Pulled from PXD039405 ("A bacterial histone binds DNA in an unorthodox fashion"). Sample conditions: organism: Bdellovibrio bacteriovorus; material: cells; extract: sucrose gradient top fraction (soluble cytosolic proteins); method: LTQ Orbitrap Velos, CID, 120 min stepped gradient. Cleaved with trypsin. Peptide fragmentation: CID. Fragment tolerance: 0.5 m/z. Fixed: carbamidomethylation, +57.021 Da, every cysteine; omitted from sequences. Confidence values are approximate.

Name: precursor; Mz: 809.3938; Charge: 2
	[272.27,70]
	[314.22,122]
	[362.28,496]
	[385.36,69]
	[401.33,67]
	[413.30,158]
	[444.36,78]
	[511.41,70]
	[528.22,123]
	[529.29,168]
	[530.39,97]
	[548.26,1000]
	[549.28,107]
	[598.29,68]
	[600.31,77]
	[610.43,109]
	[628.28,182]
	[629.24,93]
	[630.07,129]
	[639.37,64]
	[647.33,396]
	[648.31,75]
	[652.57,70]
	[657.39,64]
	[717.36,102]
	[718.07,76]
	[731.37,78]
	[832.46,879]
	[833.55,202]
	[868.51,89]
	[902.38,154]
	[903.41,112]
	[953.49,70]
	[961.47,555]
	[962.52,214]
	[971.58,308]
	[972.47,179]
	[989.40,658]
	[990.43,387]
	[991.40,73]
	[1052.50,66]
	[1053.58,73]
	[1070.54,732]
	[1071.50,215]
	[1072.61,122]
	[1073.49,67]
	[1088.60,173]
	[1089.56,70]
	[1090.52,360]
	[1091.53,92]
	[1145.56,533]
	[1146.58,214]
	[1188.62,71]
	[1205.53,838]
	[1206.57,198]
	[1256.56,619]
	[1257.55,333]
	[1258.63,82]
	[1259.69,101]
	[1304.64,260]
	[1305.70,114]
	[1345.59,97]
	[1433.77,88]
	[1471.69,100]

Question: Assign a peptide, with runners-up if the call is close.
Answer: IAEVDEEGQVWSQK (prob. 99%)

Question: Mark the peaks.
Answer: 548.26 [y_4] | 832.46 [y_7] | 1205.53 [y_10] | 1070.54 [b_10] | 1256.56 [b_11] | 961.47 [y_8] | 362.28 [y_3] | 647.33 [y_5] | 1090.52 [y_9] | 1257.55 [b_11+i] | 971.58 [b_9] | 1304.64 [y_11] | 1071.50 [b_10+i] | 962.52 [y_8+i] | 833.55 [y_7+i] | 1206.57 [y_10+i] | 972.47 [b_9+i] | 413.30 [b_4] | 528.22 [b_5] | 314.22 [b_3] | 1305.70 [y_11+i] | 549.28 [y_4+i] | 717.36 [y_12(2+)] | 1471.69 [b_13] | 1091.53 [y_9+i] | 1433.77 [y_12] | 648.31 [y_5+i] | 1053.58 [b_10-17] | 1188.62 [y_10-17] | 953.49 [b_9-18] | 385.36 [a_4] | 1052.50 [b_10-18] | 657.39 [b_6] | 639.37 [b_6-18]

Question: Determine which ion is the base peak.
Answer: The m/z 548.26 peak is y_4, meaning the last 4 residues (WSQK), charge 1+.

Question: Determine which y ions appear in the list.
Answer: y3, y4, y5, y7, y8, y9, y10, y11 and y12.